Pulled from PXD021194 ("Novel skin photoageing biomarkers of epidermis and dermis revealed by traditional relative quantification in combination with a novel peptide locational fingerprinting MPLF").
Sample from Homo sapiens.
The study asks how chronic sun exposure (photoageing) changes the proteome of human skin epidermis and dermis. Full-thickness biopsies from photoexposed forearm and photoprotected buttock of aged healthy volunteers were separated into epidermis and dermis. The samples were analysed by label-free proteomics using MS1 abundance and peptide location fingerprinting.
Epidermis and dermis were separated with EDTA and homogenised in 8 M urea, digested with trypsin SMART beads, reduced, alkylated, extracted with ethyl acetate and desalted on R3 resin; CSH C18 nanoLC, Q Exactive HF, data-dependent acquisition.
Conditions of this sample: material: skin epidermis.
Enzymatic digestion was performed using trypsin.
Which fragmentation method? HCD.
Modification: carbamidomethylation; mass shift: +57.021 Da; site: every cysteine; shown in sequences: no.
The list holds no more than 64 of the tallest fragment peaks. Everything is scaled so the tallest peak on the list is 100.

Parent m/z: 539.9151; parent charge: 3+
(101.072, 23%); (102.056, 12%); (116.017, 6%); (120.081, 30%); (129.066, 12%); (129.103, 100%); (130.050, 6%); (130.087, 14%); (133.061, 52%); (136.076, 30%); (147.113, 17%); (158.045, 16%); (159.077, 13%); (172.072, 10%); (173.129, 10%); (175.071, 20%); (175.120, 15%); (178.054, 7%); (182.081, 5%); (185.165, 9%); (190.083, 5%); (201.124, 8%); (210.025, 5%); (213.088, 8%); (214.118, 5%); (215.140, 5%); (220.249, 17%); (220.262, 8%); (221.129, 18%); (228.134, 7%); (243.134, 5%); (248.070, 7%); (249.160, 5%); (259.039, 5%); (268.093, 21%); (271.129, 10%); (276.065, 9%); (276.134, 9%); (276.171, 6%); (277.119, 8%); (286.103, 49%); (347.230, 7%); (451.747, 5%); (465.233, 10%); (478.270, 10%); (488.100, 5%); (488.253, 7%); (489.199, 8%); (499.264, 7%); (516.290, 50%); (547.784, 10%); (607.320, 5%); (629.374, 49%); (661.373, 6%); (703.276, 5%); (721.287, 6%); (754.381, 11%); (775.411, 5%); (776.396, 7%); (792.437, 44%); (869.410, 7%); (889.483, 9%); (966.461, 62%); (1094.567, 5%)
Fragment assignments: 147.113 (y(1)), 347.230 (y(3)), 478.270 (y(4)), 754.381 (y(6)), 869.410 (y(7)), 966.461 (y(8)), 1094.567 (y(9)), 547.784 (y(9)^2), 276.065 (b(2)), 129.103 (y(1)-18), 130.087 (y(1)-17), 248.070 (a(2)), 488.253 (internal-FKPD), 489.199 (internal-PDFE), 721.287 (internal-PDFEMT), 102.056 (E immonium), 120.081 (F immonium)
Possible identities:
#1 DCTFKPDFEMTVK, 99%
Modifications: only the fixed ones; Matched intensity: 33%; Order not fixed by the main ion series: D1-C2, T3-F4, F8-E9, T11-V12